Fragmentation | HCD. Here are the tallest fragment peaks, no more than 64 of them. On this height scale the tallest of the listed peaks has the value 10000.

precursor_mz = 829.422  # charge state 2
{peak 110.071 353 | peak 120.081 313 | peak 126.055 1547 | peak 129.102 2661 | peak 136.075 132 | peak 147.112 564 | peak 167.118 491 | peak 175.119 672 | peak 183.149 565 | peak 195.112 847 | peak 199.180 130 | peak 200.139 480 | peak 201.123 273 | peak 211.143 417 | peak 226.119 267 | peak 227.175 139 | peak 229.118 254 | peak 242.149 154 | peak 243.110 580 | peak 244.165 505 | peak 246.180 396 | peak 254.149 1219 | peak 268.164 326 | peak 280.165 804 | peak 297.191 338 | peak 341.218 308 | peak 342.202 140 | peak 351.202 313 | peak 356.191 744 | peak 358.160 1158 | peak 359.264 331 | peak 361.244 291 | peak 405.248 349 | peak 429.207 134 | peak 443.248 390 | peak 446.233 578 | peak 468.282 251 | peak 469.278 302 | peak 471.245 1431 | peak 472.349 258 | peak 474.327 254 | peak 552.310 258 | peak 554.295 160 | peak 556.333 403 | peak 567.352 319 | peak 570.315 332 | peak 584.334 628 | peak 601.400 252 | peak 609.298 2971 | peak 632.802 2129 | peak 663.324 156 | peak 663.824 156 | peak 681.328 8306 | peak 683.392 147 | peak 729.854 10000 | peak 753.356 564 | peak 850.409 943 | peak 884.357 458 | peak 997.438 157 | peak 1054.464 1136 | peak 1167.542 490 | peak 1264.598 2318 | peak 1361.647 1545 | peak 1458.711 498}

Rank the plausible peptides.
AKPPPLGLC(cam)DYPSSR, 99%

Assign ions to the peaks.
Y immonium (136.08) | internal-PP-CO (167.12) | y1 (175.12) | internal-PL-CO (183.15) | internal-PP (195.11) | b2 (200.14) | internal-PL (211.14) | internal-PLG (268.16) | b3-NH3 (280.17) | b3 (297.19) | internal-PPPL (405.25) | y4-NH3 (429.21) | y4 (446.23) | y5 (609.30) | y11^2+ (632.80) | y12^2+ (681.33) | y13^2+ (729.85) | y7 (884.36) | y8 (997.44) | y9 (1054.46) | y10 (1167.54) | y11 (1264.60) | y12 (1361.65) | y13 (1458.71)

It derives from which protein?
Tubulin--tyrosine ligase-like protein 12 (TTLL12, Q14166), residues 564 to 578.

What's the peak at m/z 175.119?
m/z 175.119 is assigned as y1, that is, the last residue (R), charge 1+.